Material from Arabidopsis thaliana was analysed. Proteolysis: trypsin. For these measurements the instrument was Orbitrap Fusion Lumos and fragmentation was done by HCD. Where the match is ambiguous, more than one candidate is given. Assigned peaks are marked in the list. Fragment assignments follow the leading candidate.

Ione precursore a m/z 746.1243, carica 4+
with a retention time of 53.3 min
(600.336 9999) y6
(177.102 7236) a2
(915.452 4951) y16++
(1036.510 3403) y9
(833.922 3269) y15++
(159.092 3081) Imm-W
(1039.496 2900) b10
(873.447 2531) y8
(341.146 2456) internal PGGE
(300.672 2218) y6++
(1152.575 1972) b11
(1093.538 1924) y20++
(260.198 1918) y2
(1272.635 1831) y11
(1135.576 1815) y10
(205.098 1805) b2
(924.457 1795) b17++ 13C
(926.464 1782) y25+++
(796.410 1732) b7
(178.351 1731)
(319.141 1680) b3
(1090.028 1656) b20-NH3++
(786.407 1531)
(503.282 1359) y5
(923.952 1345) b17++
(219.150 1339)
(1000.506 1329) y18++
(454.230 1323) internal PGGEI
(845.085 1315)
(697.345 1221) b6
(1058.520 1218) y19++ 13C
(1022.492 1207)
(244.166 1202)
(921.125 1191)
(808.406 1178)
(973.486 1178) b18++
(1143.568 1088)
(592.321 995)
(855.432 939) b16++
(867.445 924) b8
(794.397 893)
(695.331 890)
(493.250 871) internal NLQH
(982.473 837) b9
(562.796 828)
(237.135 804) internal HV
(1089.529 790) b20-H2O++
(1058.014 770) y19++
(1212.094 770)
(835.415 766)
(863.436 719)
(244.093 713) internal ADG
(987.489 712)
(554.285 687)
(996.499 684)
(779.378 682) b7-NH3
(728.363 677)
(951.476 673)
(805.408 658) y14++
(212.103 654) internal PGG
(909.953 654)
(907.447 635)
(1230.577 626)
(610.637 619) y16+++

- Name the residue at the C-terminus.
  It is lysine (K).

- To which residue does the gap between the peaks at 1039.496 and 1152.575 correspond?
  The match is leucine or isoleucine (L/I): gap 113.079, residue mass 113.084.

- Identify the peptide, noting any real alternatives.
  GFNLQHVADGLYGSHLHVYSWPGGEIK
Confidence in the match: 99%

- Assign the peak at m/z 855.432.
  m/z 855.432 is identified as b16++, representing the first 16 residues (GFNLQHVADGLYGSHL), charge 2+.

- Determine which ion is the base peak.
  The peak at m/z 600.336 is the ion y6, which here means the last 6 residues (PGGEIK), charge 1+.

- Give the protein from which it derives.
  Selenium-binding protein 1 (SBP1, O23264), residues 230 to 256.